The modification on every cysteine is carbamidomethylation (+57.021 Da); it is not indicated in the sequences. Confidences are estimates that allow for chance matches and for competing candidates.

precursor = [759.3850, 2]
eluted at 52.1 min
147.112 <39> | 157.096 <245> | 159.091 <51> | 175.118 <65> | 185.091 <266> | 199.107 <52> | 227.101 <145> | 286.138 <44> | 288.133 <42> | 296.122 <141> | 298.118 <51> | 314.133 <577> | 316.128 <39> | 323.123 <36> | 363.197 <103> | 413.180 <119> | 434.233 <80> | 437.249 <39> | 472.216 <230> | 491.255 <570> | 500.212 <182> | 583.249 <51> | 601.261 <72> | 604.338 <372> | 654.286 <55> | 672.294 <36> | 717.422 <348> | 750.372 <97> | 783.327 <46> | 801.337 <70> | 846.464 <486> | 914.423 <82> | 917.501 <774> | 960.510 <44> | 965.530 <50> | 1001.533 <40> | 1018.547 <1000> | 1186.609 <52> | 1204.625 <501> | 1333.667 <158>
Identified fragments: 175.118 (y1); 363.197 (y3); 434.233 (y4); 491.255 (y5); 604.338 (y6); 717.422 (y7); 846.464 (y8); 917.501 (y9); 1018.547 (y10); 1204.625 (y11); 1333.667 (y12); 185.091 (b2); 314.133 (b3); 500.212 (b4); 601.261 (b5); 672.294 (b6); 801.337 (b7); 914.423 (b8); 1186.609 (y11-H2O); 296.122 (b3-H2O); 583.249 (b5-H2O); 654.286 (b6-H2O); 783.327 (b7-H2O); 157.096 (a2); 286.138 (a3); 472.216 (a4); 750.372 (precursor-H2O 2+); 199.107 (PE-CO internal); 227.101 (PE internal); 288.133 (WT internal); 298.118 (EW-H2O internal); 316.128 (EW internal); 413.180 (PEW internal); 159.091 (Imm-W)
Best hit: SPEWTAELLGATSR (confident)
Formula: C66H104N18O23; Theoretical neutral mass: 1516.7522 Da; Precursor error: +2.2 ppm; Organism: Mycolicibacterium smegmatis; Stretches of unproven order: S1-P2, T12-S13

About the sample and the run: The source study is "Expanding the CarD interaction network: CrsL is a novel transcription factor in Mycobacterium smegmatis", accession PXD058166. The sample was obtained from Mycolicibacterium smegmatis. FLAG pull-downs were used to find interaction partners of the essential transcription factor CarD and of ApeB in Mycobacterium smegmatis. Eluates from CarD-FLAG, ApeB-FLAG and untagged wild-type strains were analysed at exponential and stationary growth phase, one run each. The sample: material: cells; genotype: CarD-FLAG; treatment: anhydrotetracycline induction; dose: 1 ng/mL anhydrotetracycline; time: stationary phase (24 h); medium: Middlebrook 7H9 with 0.2% glycerol and 0.05% Tween 80; extract: anti-FLAG immunoprecipitation eluate. The peptides come from proteins digested with trypsin. Recorded with HCD fragmentation (instrument: Orbitrap Fusion Lumos).